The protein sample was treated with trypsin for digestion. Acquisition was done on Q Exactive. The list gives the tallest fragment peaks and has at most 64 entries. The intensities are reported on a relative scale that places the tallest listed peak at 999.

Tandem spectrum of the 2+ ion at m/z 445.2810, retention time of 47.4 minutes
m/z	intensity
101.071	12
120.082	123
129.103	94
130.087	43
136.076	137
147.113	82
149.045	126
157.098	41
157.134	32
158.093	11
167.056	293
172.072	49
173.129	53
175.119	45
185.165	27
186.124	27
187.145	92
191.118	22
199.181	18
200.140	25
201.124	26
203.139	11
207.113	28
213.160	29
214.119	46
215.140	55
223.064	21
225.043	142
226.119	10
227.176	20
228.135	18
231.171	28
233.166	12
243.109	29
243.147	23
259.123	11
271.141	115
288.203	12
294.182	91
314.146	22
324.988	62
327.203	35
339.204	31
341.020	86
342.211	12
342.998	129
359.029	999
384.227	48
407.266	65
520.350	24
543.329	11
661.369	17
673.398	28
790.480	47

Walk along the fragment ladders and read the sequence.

Given a precursor m/z of 445.2810 and a charge of 2+, the neutral mass equals 888.547 Da.

y series, reading in from the C-terminus, initial value water plus a proton (19.018):
y1 147.113: +128.095 = K
y2 294.182: +147.069 = F
y3 407.266: +113.084 = L/I
y4 520.350: +113.084 = L/I
y? 790.480: +270.130 = a gap, perhaps N + R
From the last y ion to the whole peptide (MH+): 99.07 = V

The b series is read from the N-terminus and starts from a proton (1.007):
b? 157.098: +156.091 = a gap, perhaps R, or G + V
b? 271.141: +114.043 = N

Between the cleavages of b 157.098 and y 790.480, by the precursor mass: 57.02 = G
Between the cleavages of b 271.141 and y 520.350, by the precursor mass: 99.07 = V

So the match is VGNVILFK, and its mass works out to 888.543 Da. These steps cannot tell L from I.

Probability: 0.99
What each peak is:
120.082,Imm-F
129.103,a2
130.087,y1-NH3
147.113,y1
157.098,b2
243.147,a3
271.141,b3
294.182,y2
327.203,int(NVI)
384.227,int(GNVI)
407.266,y3
520.350,y4
790.480,y7